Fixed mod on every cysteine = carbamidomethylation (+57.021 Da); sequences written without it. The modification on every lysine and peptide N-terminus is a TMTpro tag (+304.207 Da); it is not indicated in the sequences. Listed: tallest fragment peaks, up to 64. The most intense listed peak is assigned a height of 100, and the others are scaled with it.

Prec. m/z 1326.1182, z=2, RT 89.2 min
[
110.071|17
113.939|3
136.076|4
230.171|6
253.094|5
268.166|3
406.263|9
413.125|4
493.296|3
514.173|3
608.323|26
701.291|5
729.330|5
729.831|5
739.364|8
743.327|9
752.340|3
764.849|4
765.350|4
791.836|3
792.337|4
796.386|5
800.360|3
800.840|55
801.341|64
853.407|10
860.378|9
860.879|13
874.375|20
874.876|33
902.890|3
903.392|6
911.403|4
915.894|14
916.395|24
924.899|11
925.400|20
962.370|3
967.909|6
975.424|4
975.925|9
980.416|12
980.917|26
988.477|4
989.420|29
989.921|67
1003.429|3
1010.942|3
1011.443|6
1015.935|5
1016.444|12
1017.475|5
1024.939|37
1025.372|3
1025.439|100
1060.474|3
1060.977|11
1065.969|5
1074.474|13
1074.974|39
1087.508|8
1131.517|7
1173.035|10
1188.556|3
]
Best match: TSDMGGYATCHDFTEAVITALS (confidence 99%)
PTMs: only the fixed ones; Calculated mass: 2650.2216 Da; Share of listed intensity explained: 63%; Bonds covered: 15 of 21; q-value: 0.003; From protein: Isocitrate dehydrogenase [NAD] subunit, mitochondrial (Idh3b, A0A668KL51); Organism: Mus musculus; Precursor neutral mass: 2650.222 Da
Fragment ions:
m/z 110.071: imm H
m/z 136.076: imm Y
m/z 406.263: b1
m/z 413.125: internal-CHD
m/z 493.296: b2
m/z 514.173: internal-TCHD
m/z 608.323: b3
m/z 739.364: b4
m/z 743.327: b11^2+
m/z 791.836: b12-H2O^2+
m/z 792.337: b12-H2O^2+ isotope
m/z 796.386: b5
m/z 800.840: b12^2+
m/z 801.341: b12^2+ isotope
m/z 853.407: b6
m/z 874.375: b13^2+
m/z 874.876: b13^2+ isotope
m/z 915.894: b14-H2O^2+
m/z 916.395: b14-H2O^2+ isotope
m/z 924.899: b14^2+
m/z 925.400: b14^2+ isotope
m/z 980.416: b15-H2O^2+
m/z 980.917: b15-H2O^2+ isotope
m/z 989.420: b15^2+
m/z 989.921: b15^2+ isotope
m/z 1015.935: b16-H2O^2+
m/z 1024.939: b16^2+
m/z 1074.474: b17^2+
m/z 1087.508: b8
m/z 1188.556: b9

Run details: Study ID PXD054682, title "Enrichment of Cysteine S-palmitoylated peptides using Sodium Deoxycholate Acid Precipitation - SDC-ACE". Species in the dataset: Acyrthosiphon pisum and Mus musculus. The enzyme used for digestion was trypsin. The peptide ions were fragmented by HCD.